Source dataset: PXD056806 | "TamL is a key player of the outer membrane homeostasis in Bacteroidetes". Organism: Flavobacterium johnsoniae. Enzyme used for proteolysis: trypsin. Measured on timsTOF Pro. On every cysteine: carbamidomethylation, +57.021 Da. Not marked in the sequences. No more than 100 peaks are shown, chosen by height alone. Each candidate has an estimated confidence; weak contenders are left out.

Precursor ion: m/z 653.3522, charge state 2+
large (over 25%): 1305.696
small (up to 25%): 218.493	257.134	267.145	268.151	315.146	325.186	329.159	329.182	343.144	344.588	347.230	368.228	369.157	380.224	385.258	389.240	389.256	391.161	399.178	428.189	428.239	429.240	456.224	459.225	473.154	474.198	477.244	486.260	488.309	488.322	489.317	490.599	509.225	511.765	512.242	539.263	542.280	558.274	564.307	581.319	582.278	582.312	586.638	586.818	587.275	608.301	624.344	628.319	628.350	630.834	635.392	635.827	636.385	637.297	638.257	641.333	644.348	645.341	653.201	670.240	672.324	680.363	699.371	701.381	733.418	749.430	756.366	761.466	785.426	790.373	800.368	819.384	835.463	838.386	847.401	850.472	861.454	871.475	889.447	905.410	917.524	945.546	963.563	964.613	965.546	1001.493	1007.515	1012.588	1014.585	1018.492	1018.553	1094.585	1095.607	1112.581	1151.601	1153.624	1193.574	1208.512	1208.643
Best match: PGGMLTNFVTIR - almost certain, 99%
Calculated monoisotopic mass: 1304.6911 Da | Explained intensity: 67% | Bond coverage: 10 of 11 | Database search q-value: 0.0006 | Source protein: Small ribosomal subunit protein uS2 (rpsB, A5FJG9) | Protein positions: 98-109 | Order not fixed by the main ion series: I11-R12
Ions assigned:
- a4, 315.146
- internal LTN, 329.182
- b4, 343.144
- y3, 389.256
- b5, 456.224
- y4, 488.322
- b6-H2O, 539.263
- y5, 635.392
- precursor-H2O++, 644.348
- y6, 749.430
- b8-H2O, 800.368
- y7, 850.472
- y8-H2O, 945.546
- y8, 963.563
- b10-NH3, 1001.493
- b10, 1018.492
- y9, 1094.585
- y10, 1151.601
- y11, 1208.643
- precursor, 1305.696